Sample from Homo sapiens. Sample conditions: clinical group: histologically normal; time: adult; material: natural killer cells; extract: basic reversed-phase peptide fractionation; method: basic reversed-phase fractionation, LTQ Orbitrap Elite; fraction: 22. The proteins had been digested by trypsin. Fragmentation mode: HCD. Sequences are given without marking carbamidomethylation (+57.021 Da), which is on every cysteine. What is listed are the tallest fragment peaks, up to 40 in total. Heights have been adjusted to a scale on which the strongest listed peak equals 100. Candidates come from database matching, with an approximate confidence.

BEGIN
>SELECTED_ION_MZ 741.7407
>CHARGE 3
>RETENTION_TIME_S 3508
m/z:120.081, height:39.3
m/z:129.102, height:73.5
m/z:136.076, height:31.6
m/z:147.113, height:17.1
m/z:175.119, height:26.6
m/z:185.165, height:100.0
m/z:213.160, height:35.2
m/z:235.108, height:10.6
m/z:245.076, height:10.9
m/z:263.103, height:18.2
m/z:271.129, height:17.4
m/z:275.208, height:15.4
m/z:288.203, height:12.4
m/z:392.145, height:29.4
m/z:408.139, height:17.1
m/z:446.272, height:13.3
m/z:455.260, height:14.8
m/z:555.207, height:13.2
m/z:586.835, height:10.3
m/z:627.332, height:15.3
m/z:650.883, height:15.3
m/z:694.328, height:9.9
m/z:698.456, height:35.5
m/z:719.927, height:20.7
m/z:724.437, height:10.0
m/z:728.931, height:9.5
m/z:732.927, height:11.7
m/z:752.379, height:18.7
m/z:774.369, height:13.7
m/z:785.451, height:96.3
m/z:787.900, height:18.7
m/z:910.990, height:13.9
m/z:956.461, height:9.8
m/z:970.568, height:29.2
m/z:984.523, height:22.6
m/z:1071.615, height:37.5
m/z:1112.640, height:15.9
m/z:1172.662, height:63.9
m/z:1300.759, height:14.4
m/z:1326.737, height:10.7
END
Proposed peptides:
- [+43.0058]-LVFDEYLKTTGKPIEASIR (99%)
Modified residues: carbamylation on the N-terminus
Formula: C101H163N25O31
Calculated monoisotopic mass: 2222.1947 Da
Explained intensity: 60%
Source protein: Annexin A6 (ANXA6, P08133)
Ion assignments: y1 = 175.119, y2 = 288.203, y4 = 446.272, y7 = 785.451, y9 = 970.568, y10 = 1071.615, y11 = 1172.662, y11 2+ = 586.835, y12 = 1300.759, y12 2+ = 650.883, y16 2+ = 910.990, y17 2+ = 984.523, a1 = 129.102, internal-FD-CO = 235.108, internal-DE = 245.076, internal-FD = 263.103, internal-FDE = 392.145, internal-DEY = 408.139, internal-FDEY = 555.207, F immonium = 120.081, Y immonium = 136.076